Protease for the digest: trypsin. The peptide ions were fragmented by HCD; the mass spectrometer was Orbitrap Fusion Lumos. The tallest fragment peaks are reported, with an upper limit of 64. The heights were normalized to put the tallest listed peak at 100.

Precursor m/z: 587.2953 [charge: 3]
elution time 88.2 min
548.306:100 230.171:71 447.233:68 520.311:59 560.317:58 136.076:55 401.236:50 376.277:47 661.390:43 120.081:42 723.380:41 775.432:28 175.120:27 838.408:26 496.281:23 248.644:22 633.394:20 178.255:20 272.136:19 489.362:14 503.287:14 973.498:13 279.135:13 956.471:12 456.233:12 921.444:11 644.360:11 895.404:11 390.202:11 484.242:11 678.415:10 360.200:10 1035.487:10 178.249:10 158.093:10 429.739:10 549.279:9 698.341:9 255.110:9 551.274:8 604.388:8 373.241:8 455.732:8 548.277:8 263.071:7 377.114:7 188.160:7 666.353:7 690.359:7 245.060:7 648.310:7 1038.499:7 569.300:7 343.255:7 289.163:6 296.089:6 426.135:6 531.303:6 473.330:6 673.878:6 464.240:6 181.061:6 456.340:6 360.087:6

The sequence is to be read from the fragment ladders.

From precursor m/z 587.2953 and charge 3+, the neutral mass comes to 1758.864 Da.

y series | from C-terminus | start H2O + H+ (19.018):
y1 175.120: +156.102 = R
y2 289.163: +114.043 = N
y3 360.200: +71.037 = A
y4 447.233: +87.033 = S
y5 560.317: +113.084 = L/I
y6 723.380: +163.063 = Y
y7 838.408: +115.028 = D
Subtracting the last y ion from MH+: 921.46 = a gap (residues unknown)

b-ion series, N-terminus onward, starting at 1.007 (a proton):
b2 401.236: +400.229 = maybe G + N, after taking off the terminal +229.16; order not shown
b3 548.306: +147.070 = F
b4 661.390: +113.084 = L/I
b5 775.432: +114.042 = N

Between the cleavages of b 775.432 and y 838.408, by the precursor mass: 147.04 = M(+15.99)

So far the sequence reads <gap 400.229>FLNM(ox)DYLSANR, with masses in place of the unread parts. Any L could be I.

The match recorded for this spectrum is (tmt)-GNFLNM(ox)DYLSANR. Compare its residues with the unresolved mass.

400.229: (tmt)-GN, 400.227 by calculation
Peptide mass: 1758.856 Da (calculated).

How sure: almost certain
Peak labels:
F immonium: 120.081
Y immonium: 136.076
y1-NH3: 158.093
y1: 175.120
cleaved tag: 230.171
M(ox)D internal: 263.071
y2-NH3: 272.136
y2: 289.163
y3: 360.200
a2: 373.241
NM(ox)D internal: 377.114
b2: 401.236
M(ox)DY internal: 426.135
y4: 447.233
a3: 520.311
b3: 548.306
y5: 560.317
a4: 633.394
b4-NH3: 644.360
b4: 661.390
y6: 723.380
b5: 775.432
y7: 838.408
y8-CH4SO: 921.444
b7-CH4SO: 973.498
y9-CH4SO: 1035.487